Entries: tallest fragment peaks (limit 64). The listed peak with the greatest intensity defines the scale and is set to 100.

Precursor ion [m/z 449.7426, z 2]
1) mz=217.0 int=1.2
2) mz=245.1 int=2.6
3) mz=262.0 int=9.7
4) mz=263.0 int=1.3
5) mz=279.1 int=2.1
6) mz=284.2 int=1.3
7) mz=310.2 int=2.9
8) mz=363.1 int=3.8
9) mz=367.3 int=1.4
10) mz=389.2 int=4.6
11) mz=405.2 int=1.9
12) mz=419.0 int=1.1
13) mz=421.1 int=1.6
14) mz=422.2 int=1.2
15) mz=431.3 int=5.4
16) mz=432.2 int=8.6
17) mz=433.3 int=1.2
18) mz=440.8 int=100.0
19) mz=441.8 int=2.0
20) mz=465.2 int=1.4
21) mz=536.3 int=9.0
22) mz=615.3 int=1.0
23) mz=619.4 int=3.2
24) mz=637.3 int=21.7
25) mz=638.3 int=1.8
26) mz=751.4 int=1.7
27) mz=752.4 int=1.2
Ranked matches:
1. FNTFTLR | 98%
PTMs: none
Calculated monoisotopic mass: 897.4709 Da
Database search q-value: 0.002
Specificity: one end was not made by the enzyme
Ions assigned: 440.8 p-H2O++ | 637.3 y5+ | 262.0 b2+ | 536.3 y4+ | 389.2 y3+ | 363.1 b3+ | 619.4 y5-H2O+ | 310.2 y5-H2O++ | 245.1 b2-NH3+ | 638.3 y5+ isotope

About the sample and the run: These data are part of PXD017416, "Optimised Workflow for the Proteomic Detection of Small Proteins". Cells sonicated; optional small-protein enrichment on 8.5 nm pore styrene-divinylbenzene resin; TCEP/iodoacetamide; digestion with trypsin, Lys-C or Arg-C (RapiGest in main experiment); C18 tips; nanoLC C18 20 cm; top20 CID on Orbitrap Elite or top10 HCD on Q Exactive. Sample details: organism: Bacillus subtilis; strain: 168 trp+; material: cells; extract: Arg-C digest; method: LTQ Orbitrap Elite, CID. The digestion used trypsin. The technique used to fragment the peptides was CID. Low-resolution MS/MS; allow 0.5 m/z on fragment masses.